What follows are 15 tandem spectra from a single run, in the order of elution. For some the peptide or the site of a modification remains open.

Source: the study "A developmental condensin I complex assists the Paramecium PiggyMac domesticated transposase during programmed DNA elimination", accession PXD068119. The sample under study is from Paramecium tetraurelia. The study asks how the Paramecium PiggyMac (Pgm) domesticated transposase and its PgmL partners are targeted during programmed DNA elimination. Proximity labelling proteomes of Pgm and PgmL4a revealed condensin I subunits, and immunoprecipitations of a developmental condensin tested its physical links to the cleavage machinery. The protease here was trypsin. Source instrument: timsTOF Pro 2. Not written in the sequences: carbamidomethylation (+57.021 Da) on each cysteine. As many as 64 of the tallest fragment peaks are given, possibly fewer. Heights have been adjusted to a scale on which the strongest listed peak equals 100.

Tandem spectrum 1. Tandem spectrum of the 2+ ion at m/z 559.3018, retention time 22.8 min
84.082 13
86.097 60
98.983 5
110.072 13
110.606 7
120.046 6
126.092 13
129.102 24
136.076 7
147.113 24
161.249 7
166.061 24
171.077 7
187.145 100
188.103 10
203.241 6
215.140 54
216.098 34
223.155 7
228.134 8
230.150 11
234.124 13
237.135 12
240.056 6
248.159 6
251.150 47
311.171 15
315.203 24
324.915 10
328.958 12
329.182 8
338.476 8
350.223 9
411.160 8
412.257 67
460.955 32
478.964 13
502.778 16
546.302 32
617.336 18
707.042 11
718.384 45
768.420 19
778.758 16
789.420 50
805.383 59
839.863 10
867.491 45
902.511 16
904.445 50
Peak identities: none made
First choice: unknown

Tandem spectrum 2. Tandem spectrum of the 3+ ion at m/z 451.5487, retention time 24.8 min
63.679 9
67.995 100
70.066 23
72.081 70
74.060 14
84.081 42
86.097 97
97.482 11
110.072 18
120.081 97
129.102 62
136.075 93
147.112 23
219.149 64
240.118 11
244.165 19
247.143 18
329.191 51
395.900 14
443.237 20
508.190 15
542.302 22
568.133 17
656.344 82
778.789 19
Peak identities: none made
First choice: no confident match

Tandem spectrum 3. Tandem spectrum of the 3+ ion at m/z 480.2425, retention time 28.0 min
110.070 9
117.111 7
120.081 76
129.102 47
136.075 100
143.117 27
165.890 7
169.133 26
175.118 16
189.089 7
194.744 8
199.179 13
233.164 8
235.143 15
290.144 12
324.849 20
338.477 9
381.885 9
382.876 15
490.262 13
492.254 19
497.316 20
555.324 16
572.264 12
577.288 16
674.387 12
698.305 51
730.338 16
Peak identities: 175.118 -> y1 +R, 290.144 -> y2 +D, 490.262 -> y4 +TV, 577.288 -> y5 +S, 555.324 -> b5, 120.081 -> immonium F
First choice: KNQLAFCSTVDR [strong, 90%]
Intensity explained: 25%
Order taken from the database: K1-A5, F6-C7, T9-V10

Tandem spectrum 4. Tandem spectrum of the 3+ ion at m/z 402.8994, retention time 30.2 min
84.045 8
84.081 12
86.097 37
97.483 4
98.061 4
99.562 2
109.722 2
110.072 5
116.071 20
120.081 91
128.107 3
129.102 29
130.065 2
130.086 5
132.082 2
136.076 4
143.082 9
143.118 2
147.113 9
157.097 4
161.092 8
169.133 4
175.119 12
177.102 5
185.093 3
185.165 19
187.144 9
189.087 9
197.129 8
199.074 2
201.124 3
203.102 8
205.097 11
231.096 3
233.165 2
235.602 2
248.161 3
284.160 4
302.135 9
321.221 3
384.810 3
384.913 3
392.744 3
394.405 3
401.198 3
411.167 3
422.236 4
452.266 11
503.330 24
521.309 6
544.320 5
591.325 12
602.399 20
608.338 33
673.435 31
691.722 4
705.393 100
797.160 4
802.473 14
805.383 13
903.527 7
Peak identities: 175.119 -> y1 +R, 503.330 -> y4 +VTK, 602.399 -> y5 +V, 673.435 -> y6 +A, 802.473 -> y7 +E, 903.527 -> y8 +T, 452.266 -> y8++, 205.097 -> b2 +FG, 521.309 -> y10-H2O++, 177.102 -> a2, 302.135 -> internal TEA, 84.045 -> immonium E-H2O, 84.081 -> immonium K-NH3, 120.081 -> immonium F
First choice: FGVTEAVVTKR [strong, 95%]
Intensity explained: 38%
Organism: Paramecium tetraurelia
Order taken from the database: F1-G2, V8-K10

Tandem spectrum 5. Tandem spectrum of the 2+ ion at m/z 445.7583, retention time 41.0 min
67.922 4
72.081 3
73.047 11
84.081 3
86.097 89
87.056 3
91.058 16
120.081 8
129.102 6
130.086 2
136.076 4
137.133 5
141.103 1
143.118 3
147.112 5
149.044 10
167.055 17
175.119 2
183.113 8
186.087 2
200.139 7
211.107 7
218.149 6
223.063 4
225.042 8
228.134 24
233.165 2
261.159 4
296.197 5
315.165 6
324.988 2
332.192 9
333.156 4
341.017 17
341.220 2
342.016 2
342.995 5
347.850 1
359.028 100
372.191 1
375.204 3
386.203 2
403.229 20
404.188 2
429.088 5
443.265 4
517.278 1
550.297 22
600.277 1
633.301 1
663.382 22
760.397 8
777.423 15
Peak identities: 147.112 -> y1 +K, 218.149 -> y2 +A, 332.192 -> y3 +N, 403.229 -> y4 +A, 550.297 -> y5 +F, 663.382 -> y6 +L, 777.423 -> y7 +N, 228.134 -> b2 +IN, 341.220 -> b3 +L, 129.102 -> y1-H2O, 130.086 -> y1-NH3, 315.165 -> y3-NH3, 386.203 -> y4-NH3, 760.397 -> y7-NH3, 211.107 -> b2-NH3, 200.139 -> a2, 186.087 -> internal AN, 233.165 -> internal LF-CO, 261.159 -> internal LF, 333.156 -> internal FAN, 375.204 -> internal NLF, 84.081 -> immonium K-NH3, 86.097 -> immonium L/I, 87.056 -> immonium N, 120.081 -> immonium F
First choice: INLFANAK [weak, 50%]; or LNLFANAK [weak, 50%]

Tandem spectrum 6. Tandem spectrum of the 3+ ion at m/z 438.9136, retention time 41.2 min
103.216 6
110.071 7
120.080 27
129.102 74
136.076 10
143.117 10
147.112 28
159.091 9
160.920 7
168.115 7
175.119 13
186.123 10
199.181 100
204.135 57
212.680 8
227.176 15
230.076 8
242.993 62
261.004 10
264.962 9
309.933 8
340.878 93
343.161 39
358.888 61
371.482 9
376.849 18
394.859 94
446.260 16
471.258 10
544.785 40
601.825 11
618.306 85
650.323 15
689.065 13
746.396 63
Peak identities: 147.112 -> y1 +K, 204.135 -> y2 +G, 446.260 -> y4 +LE, 618.306 -> y6 +GD, 746.396 -> y7 +K, 544.785 -> y10++ +NDL, 227.176 -> b2 +LL, 129.102 -> y1-H2O, 186.123 -> y2-H2O, 199.181 -> a2, 343.161 -> internal LND, 471.258 -> internal NDLK
First choice: LLNDLKGDLEGK [strong, 95%]
Intensity explained: 51%
Order taken from the database: N3-L5, G7-D8, L9-E10

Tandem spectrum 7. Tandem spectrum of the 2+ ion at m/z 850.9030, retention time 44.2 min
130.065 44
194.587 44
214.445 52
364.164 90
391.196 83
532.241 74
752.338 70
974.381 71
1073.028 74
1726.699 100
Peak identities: 364.164 -> y3 +CGK, 752.338 -> y7, 391.196 -> b3 +IYN
First choice: IYNIDTQTGM(ox)AICGK [weak, 60%]; or other [weak, 40%]

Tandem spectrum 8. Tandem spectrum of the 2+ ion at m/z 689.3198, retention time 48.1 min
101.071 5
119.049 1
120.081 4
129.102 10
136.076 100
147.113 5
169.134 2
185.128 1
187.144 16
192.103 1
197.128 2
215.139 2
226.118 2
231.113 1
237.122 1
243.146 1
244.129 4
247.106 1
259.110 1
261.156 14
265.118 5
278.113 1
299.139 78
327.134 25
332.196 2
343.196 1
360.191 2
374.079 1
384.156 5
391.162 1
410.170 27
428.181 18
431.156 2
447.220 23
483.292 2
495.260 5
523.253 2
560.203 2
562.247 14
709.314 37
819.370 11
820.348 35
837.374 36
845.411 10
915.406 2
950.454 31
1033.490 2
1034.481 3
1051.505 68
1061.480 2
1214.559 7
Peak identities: 147.113 -> y1 +K, 261.156 -> y2 +N, 447.220 -> y4 +GE, 562.247 -> y5 +D, 709.314 -> y6 +F, 837.374 -> y7 +Q, 950.454 -> y8 +I, 1051.505 -> y9 +T, 1214.559 -> y10 +Y, 327.134 -> b2 +YY, 428.181 -> b3 +T, 129.102 -> y1-H2O, 243.146 -> y2-H2O, 244.129 -> y2-NH3, 819.370 -> y7-H2O, 820.348 -> y7-NH3, 1033.490 -> y9-H2O, 1034.481 -> y9-NH3, 410.170 -> b3-H2O, 523.253 -> b4-H2O, 299.139 -> a2, 187.144 -> internal TI-CO, 197.128 -> internal TI-H2O, 215.139 -> internal TI, 237.122 -> internal YT-CO, 247.106 -> internal YT-H2O, 265.118 -> internal YT, 343.196 -> internal TIQ, 391.162 -> internal QFD, 101.071 -> immonium Q, 120.081 -> immonium F, 136.076 -> immonium Y
First choice: YYTIQFDGENK [very strong, 98%]
Intensity explained: 93%
Organism: Paramecium tetraurelia
Order taken from the database: G8-E9

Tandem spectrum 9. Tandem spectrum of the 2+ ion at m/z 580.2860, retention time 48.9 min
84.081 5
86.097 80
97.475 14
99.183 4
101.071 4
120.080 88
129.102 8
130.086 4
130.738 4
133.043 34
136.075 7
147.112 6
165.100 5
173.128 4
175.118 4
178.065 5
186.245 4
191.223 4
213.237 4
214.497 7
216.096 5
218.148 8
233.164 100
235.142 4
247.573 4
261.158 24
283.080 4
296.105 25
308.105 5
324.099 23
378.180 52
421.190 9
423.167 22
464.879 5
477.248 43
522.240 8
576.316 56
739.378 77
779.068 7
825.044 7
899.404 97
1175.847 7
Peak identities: 147.112 -> y1 +K, 218.148 -> y2 +A, 378.180 -> y3 +C, 477.248 -> y4 +V, 576.316 -> y5 +V, 739.378 -> y6 +Y, 899.404 -> y7 +C, 261.158 -> b2 +LF, 421.190 -> b3 +C, 129.102 -> y1-H2O, 130.086 -> y1-NH3, 233.164 -> a2, 296.105 -> internal CY-CO, 308.105 -> internal FC, 324.099 -> internal CY, 423.167 -> internal CYV, 522.240 -> internal CYVV, 84.081 -> immonium K-NH3, 86.097 -> immonium L/I, 120.080 -> immonium F, 133.043 -> immonium C(cam), 136.075 -> immonium Y
First choice: LFCYVVCAK [very strong, 99%]
Intensity explained: 88%
Organism: Paramecium tetraurelia
Order taken from the database: L1-F2

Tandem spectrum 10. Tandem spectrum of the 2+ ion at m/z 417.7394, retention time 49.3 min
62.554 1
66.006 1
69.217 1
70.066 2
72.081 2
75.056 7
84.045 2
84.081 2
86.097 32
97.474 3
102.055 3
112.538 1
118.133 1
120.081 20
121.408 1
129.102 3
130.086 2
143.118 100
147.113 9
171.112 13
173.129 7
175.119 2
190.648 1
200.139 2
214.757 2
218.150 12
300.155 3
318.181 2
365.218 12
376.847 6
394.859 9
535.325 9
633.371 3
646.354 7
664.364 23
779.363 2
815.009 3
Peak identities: 147.113 -> y1 +K, 218.150 -> y2 +A, 365.218 -> y3 +F, 535.325 -> y5 +GL, 664.364 -> y6 +E, 171.112 -> b2 +GI, 300.155 -> b3 +E, 129.102 -> y1-H2O, 130.086 -> y1-NH3, 200.139 -> y2-H2O, 646.354 -> y6-H2O, 143.118 -> a2, 318.181 -> internal GLF, 84.045 -> immonium E-H2O, 84.081 -> immonium K-NH3, 86.097 -> immonium L/I, 102.055 -> immonium E, 120.081 -> immonium F
First choice: GIEGLFAK [strong, 85%]; or other [very weak, 15%]
Intensity explained: 82%
Order taken from the database: G1-I2, G4-L5

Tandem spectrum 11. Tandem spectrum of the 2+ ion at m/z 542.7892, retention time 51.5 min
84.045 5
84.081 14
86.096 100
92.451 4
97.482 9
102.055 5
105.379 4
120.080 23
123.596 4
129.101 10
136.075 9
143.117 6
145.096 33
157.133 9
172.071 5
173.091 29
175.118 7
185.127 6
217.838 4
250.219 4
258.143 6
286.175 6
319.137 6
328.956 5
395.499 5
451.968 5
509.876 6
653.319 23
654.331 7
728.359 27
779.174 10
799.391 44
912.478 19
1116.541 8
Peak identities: 728.359 -> y6, 799.391 -> y7 +A, 912.478 -> y8 +I, 173.091 -> b2 +TA, 286.175 -> b3 +I, 129.101 -> y1-H2O, 258.143 -> y2-H2O, 145.096 -> a2, 157.133 -> internal AI-CO, 185.127 -> internal AI, 84.045 -> immonium E-H2O, 84.081 -> immonium K-NH3, 86.096 -> immonium L/I, 102.055 -> immonium E, 120.080 -> immonium F
First choice: TAIATFGFEK [weak, 55%]; or other [weak, 45%]

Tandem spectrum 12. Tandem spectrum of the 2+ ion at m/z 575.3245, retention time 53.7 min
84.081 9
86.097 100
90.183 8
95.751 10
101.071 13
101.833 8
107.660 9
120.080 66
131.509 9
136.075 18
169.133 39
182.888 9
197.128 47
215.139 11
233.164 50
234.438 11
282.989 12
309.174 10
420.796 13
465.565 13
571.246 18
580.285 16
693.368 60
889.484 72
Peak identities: 580.285 -> y4, 693.368 -> y5 +I, 889.484 -> y7 +PV, 233.164 -> a2, 169.133 -> internal PV-CO, 197.128 -> internal PV, 86.097 -> immonium L/I, 101.071 -> immonium Q, 120.080 -> immonium F, 136.075 -> immonium Y
First choice: IFPVIQNYR [moderate, 65%]; or other [very weak, 35%]

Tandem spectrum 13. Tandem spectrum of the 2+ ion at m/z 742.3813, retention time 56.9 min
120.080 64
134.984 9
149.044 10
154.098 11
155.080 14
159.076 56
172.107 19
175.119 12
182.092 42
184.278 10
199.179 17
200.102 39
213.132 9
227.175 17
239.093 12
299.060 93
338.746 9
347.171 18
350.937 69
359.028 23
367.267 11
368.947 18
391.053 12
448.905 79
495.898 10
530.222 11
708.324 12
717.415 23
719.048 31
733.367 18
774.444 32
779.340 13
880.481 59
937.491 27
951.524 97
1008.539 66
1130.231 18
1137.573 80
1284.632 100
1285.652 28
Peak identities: none made
First choice: no confident match

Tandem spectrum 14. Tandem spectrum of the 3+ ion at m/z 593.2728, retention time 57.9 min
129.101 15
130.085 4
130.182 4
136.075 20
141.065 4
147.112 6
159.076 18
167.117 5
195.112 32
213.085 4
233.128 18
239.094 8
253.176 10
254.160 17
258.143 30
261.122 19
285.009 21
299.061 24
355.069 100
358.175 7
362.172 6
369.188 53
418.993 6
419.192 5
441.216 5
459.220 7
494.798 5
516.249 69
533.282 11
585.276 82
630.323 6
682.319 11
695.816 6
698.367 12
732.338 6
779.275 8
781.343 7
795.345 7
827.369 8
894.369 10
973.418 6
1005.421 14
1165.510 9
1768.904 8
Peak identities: none made
First choice: unknown

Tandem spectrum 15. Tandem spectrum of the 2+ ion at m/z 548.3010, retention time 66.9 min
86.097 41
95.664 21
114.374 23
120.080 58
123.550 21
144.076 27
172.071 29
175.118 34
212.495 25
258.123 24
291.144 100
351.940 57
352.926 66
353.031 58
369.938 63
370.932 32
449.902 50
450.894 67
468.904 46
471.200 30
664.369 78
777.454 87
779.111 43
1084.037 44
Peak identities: none made
First choice: none found